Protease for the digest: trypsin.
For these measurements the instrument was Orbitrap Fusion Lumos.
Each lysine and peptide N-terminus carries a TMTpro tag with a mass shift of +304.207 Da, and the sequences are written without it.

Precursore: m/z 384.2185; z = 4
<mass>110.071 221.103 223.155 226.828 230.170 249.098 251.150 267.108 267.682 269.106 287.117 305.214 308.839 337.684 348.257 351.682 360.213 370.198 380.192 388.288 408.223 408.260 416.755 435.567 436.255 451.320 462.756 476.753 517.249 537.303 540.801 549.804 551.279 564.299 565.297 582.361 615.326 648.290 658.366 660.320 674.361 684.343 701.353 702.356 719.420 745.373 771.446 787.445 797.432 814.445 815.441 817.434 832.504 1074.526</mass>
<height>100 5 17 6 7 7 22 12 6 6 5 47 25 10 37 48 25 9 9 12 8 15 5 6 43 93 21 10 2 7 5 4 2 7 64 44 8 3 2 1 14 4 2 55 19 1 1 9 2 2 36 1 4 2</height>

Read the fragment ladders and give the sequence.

The 4+ precursor at m/z 384.2185 corresponds to a neutral mass of 1532.845 Da.

y ladder as read from the C-terminus, with water plus a proton (19.018) as the base:
y1 451.320: +432.302 = K(+304.21)
y2 582.361: +131.041 = M
y3 719.420: +137.059 = H
y4 832.504: +113.084 = L/I
The last y ion falls 701.35 short of MH+, which corresponds to a gap that this step does not resolve

b series, read from the N-terminus, starting from a proton (1.007):
b1 436.255: +435.248 = M with the terminal +304.21
b2 565.297: +129.042 = E
b3 702.356: +137.059 = H
b4 815.441: +113.085 = L/I
Remaining mass between the last b ion and MH+ - H2O: 700.40 = a gap that this step does not resolve

Answer: the peptide is MEHLHMK, with calculated mass 1532.845 Da. Telling L from I takes more than these masses.

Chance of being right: 99%
Peak labels:
451.320 → y1
582.361 → y2
719.420 → y3
360.213 → y3²⁺
832.504 → y4
416.755 → y4²⁺
549.804 → y6²⁺
436.255 → b1
565.297 → b2
702.356 → b3
351.682 → b3²⁺
815.441 → b4
408.223 → b4²⁺
476.753 → b5²⁺
540.801 → y6-H2O²⁺
684.343 → b3-H2O
797.432 → b4-H2O
408.260 → a1
537.303 → a2
674.361 → a3
787.445 → a4
223.155 → HL-CO internal
249.098 → EH-H2O internal
251.150 → HL internal
267.108 → EH internal
269.106 → HM internal
380.192 → EHL internal
517.249 → EHLH internal
110.071 → Imm-H
305.214 → intact tag